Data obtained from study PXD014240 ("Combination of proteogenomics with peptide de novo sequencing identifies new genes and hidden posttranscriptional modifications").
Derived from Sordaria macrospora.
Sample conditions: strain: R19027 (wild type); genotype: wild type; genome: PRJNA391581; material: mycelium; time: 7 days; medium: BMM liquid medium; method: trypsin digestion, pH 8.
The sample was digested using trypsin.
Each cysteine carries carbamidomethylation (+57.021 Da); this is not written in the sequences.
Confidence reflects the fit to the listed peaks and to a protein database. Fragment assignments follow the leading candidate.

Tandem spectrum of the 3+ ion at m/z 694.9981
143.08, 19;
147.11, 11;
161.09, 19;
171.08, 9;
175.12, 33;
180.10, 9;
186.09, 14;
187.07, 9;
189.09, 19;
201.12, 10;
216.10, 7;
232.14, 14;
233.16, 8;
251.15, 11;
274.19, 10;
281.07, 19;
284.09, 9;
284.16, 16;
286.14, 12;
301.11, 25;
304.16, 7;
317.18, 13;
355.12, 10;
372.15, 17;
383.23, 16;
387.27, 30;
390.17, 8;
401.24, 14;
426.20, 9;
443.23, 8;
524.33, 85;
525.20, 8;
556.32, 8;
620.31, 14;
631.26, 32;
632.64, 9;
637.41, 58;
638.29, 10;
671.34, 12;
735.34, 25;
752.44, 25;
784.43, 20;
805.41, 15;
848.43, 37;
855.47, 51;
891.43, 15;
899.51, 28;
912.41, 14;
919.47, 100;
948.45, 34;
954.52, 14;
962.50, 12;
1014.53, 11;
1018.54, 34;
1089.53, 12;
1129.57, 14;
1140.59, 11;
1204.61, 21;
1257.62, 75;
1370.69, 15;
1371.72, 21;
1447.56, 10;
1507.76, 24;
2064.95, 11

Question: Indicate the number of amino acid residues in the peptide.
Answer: Length: 19 residues.

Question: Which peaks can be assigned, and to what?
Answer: a2 (161.09), b2-H2O (171.08), y1 (175.12), b2 (189.09), y2 (274.19), y3 (387.27), y4 (524.33), y11-H2O²⁺ (620.31), y5 (637.41), y6 (752.44), y7 (899.51), y8 (1014.53), y11 (1257.62), y12 (1370.69), y13 (1507.76)

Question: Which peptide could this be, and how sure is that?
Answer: STNGDTHLGGEDFDIHLVR - 99%

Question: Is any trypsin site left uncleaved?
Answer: None.

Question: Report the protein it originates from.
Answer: Iron-sulfur cluster biogenesis chaperone, mitochondrial (SMACR_03781, A0A8S8ZHR6), residues 258 to 276.